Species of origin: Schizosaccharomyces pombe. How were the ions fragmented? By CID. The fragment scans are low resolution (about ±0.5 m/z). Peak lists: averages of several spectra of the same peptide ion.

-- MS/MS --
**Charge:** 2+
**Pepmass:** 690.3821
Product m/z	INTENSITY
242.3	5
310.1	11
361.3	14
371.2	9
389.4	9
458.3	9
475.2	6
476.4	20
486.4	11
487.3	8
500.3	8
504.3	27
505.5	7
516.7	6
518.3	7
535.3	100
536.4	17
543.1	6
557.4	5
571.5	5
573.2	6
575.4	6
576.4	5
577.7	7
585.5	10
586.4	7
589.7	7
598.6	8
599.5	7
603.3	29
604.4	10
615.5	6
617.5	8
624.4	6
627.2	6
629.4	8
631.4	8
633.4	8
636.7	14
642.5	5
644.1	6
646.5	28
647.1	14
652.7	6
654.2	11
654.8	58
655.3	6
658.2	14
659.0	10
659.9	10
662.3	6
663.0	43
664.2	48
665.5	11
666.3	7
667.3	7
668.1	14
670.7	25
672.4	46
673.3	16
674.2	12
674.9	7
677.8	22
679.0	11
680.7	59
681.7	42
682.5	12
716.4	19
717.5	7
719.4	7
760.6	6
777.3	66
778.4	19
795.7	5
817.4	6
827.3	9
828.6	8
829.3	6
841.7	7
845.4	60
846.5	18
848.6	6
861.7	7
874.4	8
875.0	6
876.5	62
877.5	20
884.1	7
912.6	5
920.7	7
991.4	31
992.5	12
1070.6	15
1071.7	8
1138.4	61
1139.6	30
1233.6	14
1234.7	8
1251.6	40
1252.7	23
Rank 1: KLFDVIEPQYK [secure]
Molecular formula: C66H102N14O18 | Matched intensity: 51% | Bond coverage: 9 of 10 | Organism: Schizosaccharomyces pombe | Order taken from the database: P8-Q9
Matched peaks: 242.3 = b2, 310.1 = y2, 361.3 = a3, 371.2 = b3-H2O, 389.4 = y6++ or b3, 504.3 = b4, 518.3 = y4-NH3, 535.3 = y4, 536.4 = y4 isotope, 603.3 = b5, 604.4 = b5 isotope, 617.5 = b10++ or y10-H2O++, 664.2 = y5, 716.4 = b6, 717.5 = b6 isotope, 777.3 = y6, 778.4 = y6 isotope, 817.4 = a7, 827.3 = b7-H2O, 845.4 = b7, 846.5 = b7 isotope, 876.5 = y7, 877.5 = y7 isotope, 991.4 = y8, 992.5 = y8 isotope, 1070.6 = b9, 1071.7 = b9 isotope, 1138.4 = y9, 1139.6 = y9 isotope, 1233.6 = b10, 1234.7 = b10 isotope, 1251.6 = y10, 1252.7 = y10 isotope